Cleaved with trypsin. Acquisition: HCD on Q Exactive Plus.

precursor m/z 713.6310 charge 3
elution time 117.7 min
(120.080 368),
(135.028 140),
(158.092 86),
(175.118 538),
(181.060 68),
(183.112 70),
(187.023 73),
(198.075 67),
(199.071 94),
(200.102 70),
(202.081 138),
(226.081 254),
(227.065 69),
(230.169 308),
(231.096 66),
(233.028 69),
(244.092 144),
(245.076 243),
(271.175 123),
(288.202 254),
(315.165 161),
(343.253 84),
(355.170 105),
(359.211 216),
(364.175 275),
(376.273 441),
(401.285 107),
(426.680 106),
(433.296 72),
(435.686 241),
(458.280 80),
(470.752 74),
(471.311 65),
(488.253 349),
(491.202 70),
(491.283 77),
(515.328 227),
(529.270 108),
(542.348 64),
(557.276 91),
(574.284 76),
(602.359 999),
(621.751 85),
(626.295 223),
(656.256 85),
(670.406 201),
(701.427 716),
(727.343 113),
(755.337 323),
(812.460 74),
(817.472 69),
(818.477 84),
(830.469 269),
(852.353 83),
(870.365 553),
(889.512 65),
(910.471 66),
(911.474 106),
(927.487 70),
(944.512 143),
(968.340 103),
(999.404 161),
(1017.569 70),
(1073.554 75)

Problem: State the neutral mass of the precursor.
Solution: It comes to 2137.871 Da, via (m/z − 1.00728) × 3.

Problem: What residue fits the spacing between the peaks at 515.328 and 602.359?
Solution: That is a gap of 87.031, so it matches serine (S) (residue mass 87.032).

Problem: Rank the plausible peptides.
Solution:
#1 (+229.16)-EES(+79.97)S(+79.97)EDENEVSNILR: near certain, 99%

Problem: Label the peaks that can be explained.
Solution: y1-NH3 at 158.092 | y1 at 175.118 | internal SN at 202.081 | internal EN-H2O at 226.081 | internal ED-H2O at 227.065 | intact tag at 230.169 | internal EN at 244.092 | internal ED at 245.076 | y2-NH3 at 271.175 | y2 at 288.202 | internal SNI at 315.165 | b1 at 359.211 | y3 at 401.285 | b2 at 488.253 | y4 at 515.328 | b3-H3PO4 at 557.276 | y5 at 602.359 | y6 at 701.427 | y7-H2O at 812.460 | y7 at 830.469 | y8-NH3 at 927.487 | y8 at 944.512 | b6-H3PO4 at 968.340 | y9 at 1073.554